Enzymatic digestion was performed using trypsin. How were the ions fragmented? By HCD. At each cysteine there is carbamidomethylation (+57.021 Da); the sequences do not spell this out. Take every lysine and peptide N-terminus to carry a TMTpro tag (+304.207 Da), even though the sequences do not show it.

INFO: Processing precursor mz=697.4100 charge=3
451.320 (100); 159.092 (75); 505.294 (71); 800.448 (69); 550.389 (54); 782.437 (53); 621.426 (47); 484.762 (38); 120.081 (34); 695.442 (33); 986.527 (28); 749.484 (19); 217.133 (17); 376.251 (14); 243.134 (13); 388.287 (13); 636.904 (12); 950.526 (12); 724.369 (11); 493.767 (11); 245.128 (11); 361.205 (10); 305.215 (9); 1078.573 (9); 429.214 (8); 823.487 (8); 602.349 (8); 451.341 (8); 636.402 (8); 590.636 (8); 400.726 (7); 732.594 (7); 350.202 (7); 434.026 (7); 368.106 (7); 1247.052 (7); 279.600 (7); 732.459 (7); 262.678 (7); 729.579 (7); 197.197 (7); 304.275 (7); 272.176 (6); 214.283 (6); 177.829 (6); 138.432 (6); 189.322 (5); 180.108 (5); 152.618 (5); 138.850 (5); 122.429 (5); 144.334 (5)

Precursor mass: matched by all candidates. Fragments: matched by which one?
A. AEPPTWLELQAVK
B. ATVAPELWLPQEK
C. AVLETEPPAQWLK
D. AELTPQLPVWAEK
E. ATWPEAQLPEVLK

Final answer: A, AEPPTWLELQAVK. The b and y ions that match come to 9 for A, 2 for B, 2 for C, 3 for D and 2 for E.

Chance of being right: 99%
Peak assignments:
- 159.092: imm W
- 243.134: int LE
- 305.215: whole tag
- 376.251: b1
- 429.214: int WLE
- 451.320: y1
- 505.294: b2
- 550.389: y2
- 602.349: b3
- 621.426: y3
- 724.369: int PPTWLE
- 732.459: y4-NH3
- 749.484: y4
- 782.437: b5-H2O
- 800.448: b5
- 986.527: b6